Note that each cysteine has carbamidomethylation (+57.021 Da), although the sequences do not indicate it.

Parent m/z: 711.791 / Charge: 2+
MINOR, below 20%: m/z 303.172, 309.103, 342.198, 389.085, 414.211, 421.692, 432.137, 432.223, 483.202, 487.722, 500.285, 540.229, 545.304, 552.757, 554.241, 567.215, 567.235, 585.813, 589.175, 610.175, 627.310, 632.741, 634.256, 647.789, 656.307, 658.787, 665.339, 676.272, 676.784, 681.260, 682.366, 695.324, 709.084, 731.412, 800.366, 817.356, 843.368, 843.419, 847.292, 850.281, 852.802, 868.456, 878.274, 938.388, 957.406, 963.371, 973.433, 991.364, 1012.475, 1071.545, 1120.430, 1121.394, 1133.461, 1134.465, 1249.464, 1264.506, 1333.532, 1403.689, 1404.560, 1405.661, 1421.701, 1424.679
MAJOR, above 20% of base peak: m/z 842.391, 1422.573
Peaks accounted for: 303.172 y2; 432.223 y3; 545.304 y4; 682.366 y5; 842.391 y6; 973.433 y7; 1133.461 y8; 567.235 y8^2; 1264.506 y9; 676.272 y10^2; 878.274 b7; 991.364 b8; 414.211 y3-H2O; 665.339 y5-NH3; 1333.532 y10-H2O; 432.137 b4-H2O; 850.281 a7; 963.371 a8; 1422.573 precursor
Peptide call: ASMCMCHLEQR
Probability: 0.99
Other contenders: none in contention
Modified residues: only the fixed ones
Bond coverage: 9 of 10
Order not fixed by the main ion series: Q10-R11

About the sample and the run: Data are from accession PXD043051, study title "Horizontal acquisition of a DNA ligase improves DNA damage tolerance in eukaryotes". Biological source: Adineta vaga. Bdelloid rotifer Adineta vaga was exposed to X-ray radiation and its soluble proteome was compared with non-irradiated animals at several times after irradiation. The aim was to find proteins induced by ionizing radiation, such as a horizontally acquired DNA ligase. Sample details: material: whole animal soluble protein extract. The sample was digested using trypsin. The data come from timsTOF Pro.